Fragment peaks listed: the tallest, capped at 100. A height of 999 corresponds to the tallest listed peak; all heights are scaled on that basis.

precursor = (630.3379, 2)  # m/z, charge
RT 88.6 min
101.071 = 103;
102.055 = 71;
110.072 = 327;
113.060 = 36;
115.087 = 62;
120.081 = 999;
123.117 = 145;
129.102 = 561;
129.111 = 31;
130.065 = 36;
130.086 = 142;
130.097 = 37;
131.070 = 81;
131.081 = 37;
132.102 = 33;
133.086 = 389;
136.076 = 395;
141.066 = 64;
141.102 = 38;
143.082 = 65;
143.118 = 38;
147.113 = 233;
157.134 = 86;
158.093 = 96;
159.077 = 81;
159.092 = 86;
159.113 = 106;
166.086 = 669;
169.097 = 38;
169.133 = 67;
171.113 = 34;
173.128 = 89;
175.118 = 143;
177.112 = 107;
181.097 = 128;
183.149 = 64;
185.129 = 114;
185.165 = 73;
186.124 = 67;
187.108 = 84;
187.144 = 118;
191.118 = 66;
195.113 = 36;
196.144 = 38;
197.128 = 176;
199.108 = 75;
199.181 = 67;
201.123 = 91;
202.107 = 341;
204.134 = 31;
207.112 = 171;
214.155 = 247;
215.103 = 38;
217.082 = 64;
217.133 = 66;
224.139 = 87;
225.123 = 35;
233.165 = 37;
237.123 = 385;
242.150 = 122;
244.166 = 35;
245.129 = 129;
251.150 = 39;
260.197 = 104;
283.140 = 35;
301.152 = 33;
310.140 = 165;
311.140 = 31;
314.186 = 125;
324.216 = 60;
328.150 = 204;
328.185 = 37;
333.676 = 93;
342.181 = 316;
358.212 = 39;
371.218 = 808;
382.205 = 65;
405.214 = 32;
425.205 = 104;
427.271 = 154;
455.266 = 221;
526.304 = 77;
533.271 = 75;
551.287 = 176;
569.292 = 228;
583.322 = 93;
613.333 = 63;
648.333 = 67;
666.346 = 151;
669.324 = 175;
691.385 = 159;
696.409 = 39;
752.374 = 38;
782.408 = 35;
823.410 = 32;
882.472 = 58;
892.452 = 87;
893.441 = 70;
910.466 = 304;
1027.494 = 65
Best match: QLPTEPPFIAF
ID confidence: very strong
Other candidates: nothing close
PTMs: none; Theoretical neutral mass: 1258.6598 Da; Precursor mass error: +1.2 ppm; Share of listed intensity explained: 40%; Cleavages seen: 6 of 10; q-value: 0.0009; Precursor neutral mass: 1258.661 Da
Peak annotations: 166.086 (y1) | 237.123 (y2) | 691.385 (y6) | 242.150 (b2) | 569.292 (b5) | 666.346 (b6) | 910.466 (b8) | 224.139 (b2-18) | 225.123 (b2-17) | 551.287 (b5-18) | 648.333 (b6-18) | 892.452 (b8-18) | 893.441 (b8-17) | 101.071 (a1) | 214.155 (a2) | 882.472 (a8) | 310.140 (internal-PTE-18) | 328.150 (internal-PTE) | 342.181 (internal-PPF) | 358.212 (internal-PFI) | 425.205 (internal-PTEP) | 455.266 (internal-PPFI) | 526.304 (internal-PPFIA) | 669.324 (internal-PTEPPF) | 102.055 (imm E) | 120.081 (imm F)

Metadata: organism=Drosophila melanogaster. Protease used: trypsin. The mass spectrometer used was Q Exactive, with HCD as the fragmentation method.